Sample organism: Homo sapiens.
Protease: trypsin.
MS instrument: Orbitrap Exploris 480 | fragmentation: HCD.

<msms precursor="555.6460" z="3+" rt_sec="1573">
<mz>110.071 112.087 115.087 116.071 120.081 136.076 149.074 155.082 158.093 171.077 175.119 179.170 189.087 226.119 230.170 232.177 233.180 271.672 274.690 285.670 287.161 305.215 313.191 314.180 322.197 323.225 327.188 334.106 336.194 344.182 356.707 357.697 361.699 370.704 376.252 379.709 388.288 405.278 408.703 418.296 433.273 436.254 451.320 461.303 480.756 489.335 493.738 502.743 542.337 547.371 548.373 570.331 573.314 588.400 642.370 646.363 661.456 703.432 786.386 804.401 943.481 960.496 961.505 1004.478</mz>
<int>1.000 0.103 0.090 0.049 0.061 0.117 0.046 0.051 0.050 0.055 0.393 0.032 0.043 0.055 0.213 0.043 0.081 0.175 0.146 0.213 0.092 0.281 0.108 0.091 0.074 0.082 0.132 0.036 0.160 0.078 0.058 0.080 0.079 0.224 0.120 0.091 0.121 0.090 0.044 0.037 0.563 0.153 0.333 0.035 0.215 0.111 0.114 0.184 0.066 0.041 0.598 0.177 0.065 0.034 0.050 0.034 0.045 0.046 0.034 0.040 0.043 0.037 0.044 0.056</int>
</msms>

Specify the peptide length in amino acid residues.
Number of residues: 9.

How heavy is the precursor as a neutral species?
1663.916 Da, found by subtracting 1.00728 from the m/z and multiplying the difference by 3.

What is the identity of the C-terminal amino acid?
K = lysine.

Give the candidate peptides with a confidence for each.
1) [+304.2071]-QHTSMDLPK[+304.2071] - near certain

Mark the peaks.
H immonium: 110.07
int(TS-H2O): 171.08
int(TS): 189.09
y2++: 274.69
b2++: 285.67
whole tag: 305.22
b3-H2O++: 327.19
int(SMD): 334.11
b3++: 336.19
b4-H2O++: 370.70
b4++: 379.71
a1: 405.28
b1: 433.27
y1: 451.32
b6-H2O++: 493.74
b6++: 502.74
a2: 542.34
y2: 548.37
b2: 570.33
y3: 661.46
b6: 1004.48

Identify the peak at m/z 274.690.
Peak m/z 274.690 -> y2++: the last 2 residues (PK), charge 2+.

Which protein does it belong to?
RNA-binding protein 10 (RBM10, P98175), residues 707 to 715.

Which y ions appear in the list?
y1, y2 and y3.